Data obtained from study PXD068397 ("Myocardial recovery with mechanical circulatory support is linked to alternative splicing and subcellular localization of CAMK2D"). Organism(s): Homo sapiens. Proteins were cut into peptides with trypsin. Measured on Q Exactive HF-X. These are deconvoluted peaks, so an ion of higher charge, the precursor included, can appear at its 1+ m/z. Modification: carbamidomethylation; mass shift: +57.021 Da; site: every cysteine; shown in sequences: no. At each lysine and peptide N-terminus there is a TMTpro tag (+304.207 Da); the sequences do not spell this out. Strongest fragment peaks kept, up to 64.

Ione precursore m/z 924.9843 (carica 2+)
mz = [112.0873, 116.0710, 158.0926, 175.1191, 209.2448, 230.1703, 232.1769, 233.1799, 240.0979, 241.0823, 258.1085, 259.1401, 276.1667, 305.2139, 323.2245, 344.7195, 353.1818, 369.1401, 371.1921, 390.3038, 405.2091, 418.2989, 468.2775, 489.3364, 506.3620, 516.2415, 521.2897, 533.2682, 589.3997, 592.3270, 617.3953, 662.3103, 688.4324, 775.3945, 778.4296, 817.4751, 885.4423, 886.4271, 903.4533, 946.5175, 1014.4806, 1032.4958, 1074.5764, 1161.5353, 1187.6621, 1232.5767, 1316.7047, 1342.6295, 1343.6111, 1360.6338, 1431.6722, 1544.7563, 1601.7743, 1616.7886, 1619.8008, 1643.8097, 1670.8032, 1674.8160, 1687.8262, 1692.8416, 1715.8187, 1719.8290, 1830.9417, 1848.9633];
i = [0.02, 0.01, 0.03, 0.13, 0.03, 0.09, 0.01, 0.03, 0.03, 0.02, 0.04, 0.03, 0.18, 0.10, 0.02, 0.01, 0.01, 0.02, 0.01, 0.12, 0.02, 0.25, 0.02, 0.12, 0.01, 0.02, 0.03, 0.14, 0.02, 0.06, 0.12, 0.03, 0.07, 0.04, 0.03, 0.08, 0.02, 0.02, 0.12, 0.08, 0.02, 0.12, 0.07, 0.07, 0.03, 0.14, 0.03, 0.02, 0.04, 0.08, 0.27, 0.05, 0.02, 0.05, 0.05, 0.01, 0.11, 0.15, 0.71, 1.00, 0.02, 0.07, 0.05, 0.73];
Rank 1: LAQAEEQLEQETR [almost certain]
Modified residues: only the fixed ones; Monoisotopic mass: 1847.9550 Da; Mass error: -0.5 ppm; Bond coverage: 12 of 12; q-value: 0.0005; From protein: Myosin-14 (MYH14, Q7Z406); Measured neutral mass: 1847.954 Da; Residues whose order the peaks leave open: none
Fragment assignments: y1 (175.1191) | y2 (276.1667) | y3 (405.2091) | y4 (533.2682) | y5 (662.3103) | y6 (775.3945) | y7 (903.4533) | y8 (1032.4958) | y9 (1161.5353) | y10 (1232.5767) | y11 (1360.6338) | y12 (1431.6722) | b1 (418.2989) | b2 (489.3364) | b3 (617.3953) | b4 (688.4324) | b5 (817.4751) | b6 (946.5175) | b7 (1074.5764) | b8 (1187.6621) | b9 (1316.7047) | y1-NH3 (158.0926) | y2-NH3 (259.1401) | y4-NH3 (516.2415) | y7-H2O (885.4423) | y7-NH3 (886.4271) | y8-H2O (1014.4806) | y11-H2O (1342.6295) | y11-NH3 (1343.6111) | a1 (390.3038) | a3 (589.3997) | precursor (1848.9633) | internal-EQ-H2O (240.0979) | internal-EQ (258.1085) | internal-EQL-H2O (353.1818) | internal-EQL (371.1921) | Imm-R-NH3 (112.0873) | whole tag (305.2139)